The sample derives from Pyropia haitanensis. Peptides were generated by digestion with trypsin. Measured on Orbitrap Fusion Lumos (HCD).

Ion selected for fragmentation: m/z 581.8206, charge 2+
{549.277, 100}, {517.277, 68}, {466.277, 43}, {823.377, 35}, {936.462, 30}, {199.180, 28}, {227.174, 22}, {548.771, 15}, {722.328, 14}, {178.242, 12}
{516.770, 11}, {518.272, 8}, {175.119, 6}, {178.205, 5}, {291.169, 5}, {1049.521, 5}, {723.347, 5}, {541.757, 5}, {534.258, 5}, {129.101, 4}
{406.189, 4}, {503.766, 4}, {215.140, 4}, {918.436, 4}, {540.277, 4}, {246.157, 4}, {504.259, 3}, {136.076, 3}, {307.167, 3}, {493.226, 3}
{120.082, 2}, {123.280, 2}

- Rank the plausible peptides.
  ILITSTQDSGK
Probability correct: 0.99

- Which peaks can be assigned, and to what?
  y1-H2O+ (129.10); a2+ (199.18); b2+ (227.17); y3+ (291.17); y4+ (406.19); y10-NH3++ (516.77); y5+ (534.26); y7+ (722.33); y8+ (823.38); y9-H2O+ (918.44); y9+ (936.46)